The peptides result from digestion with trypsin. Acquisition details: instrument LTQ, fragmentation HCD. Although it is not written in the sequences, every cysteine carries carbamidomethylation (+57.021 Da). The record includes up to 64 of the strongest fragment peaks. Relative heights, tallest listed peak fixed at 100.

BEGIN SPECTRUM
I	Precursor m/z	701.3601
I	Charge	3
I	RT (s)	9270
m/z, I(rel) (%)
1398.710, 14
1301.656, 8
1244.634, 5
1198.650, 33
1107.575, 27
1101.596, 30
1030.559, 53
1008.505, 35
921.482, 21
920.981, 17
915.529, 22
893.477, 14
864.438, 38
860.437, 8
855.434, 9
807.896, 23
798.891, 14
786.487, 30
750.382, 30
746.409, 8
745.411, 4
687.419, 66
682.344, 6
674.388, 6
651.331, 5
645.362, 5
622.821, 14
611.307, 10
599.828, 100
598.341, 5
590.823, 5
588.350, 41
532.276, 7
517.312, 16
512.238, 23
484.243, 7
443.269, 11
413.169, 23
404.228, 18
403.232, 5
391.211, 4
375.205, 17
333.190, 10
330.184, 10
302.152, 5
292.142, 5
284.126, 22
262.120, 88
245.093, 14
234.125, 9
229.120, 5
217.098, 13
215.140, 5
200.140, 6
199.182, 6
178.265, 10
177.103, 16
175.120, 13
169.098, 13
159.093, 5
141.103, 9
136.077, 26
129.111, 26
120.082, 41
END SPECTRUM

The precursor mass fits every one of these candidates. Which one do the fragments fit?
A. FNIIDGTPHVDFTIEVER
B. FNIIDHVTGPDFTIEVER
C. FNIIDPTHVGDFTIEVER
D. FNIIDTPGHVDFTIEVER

D, that is, FNIIDTPGHVDFTIEVER.

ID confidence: firm, 99%
Peak identities:
* 262.120 = b_2
* 120.082 = F immonium
* 864.438 = y_15++
* 1008.505 = y_8
* 750.382 = y_13++
* 1107.575 = y_9
* 807.896 = y_14++
* 921.482 = y_16++ isotope
* 375.205 = b_3
* 920.981 = y_16++
* 245.093 = b_2-NH3
* 798.891 = y_14-H2O++
* 1398.710 = y_12
* 622.821 = y_10++
* 893.477 = y_7
* 175.120 = y_1
* 855.434 = y_15-H2O++
* 234.125 = a_2
* 746.409 = y_6
* 1301.656 = y_11
* 532.276 = y_4
* 1244.634 = y_10
* 651.331 = y_11++
* 292.142 = int PGH
* 403.232 = y_3
* 645.362 = y_5
* 391.211 = int PGHV
Another precursor seems to contribute: GFPADEVVALASAR, 2+, precursor 701.87. Ions: b_3 302.152, y_3 333.190, y_4 404.228, y_5 517.312, y_6 588.350, y_7 687.419, y_8 786.487, y_9 915.529, y_10 1030.559, y_11 1101.596, y_12 1198.650